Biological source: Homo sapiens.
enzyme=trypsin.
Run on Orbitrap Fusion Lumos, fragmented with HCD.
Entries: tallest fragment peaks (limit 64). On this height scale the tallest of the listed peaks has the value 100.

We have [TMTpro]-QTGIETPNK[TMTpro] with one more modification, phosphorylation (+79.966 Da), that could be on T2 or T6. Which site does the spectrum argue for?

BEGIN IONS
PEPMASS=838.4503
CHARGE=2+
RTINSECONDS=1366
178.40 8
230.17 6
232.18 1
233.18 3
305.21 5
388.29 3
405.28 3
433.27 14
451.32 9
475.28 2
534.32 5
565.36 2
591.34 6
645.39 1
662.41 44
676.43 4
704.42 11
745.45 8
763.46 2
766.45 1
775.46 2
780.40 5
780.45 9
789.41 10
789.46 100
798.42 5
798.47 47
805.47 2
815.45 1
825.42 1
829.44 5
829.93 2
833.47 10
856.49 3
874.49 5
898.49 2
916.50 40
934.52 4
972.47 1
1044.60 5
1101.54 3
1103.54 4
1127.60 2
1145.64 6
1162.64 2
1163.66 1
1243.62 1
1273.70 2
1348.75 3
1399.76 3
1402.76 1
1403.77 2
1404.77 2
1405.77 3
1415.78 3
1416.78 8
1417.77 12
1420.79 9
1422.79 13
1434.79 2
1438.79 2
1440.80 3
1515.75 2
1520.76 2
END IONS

The modification is located at T6, i.e. [TMTpro]-QTGIET[Phospho]PNK[TMTpro]. The signal assigned to b3 at 591.34, b4 at 704.42 and b5 at 833.47 is compatible with T6 and not with T2.

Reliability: confident
Annotation: 305.21 is whole tag; 405.28 is a1; 433.27 is b1; 451.32 is y1; 534.32 is b2; 565.36 is y2; 591.34 is b3; 645.39 is y3-NH3; 662.41 is y3; 676.43 is a4; 704.42 is b4; 745.45 is y4-H3PO4; 789.46 is precursor-H3PO4(2+); 805.47 is a5; 815.45 is b5-H2O; 825.42 is y4-H2O; 829.44 is precursor-H2O(2+); 829.93 is precursor-NH3(2+); 833.47 is b5; 874.49 is y5-H3PO4; 916.50 is b6-H3PO4; 972.47 is y5; 1044.60 is y7-H3PO4; 1127.60 is b8-H3PO4; 1145.64 is y8-H3PO4; 1243.62 is y8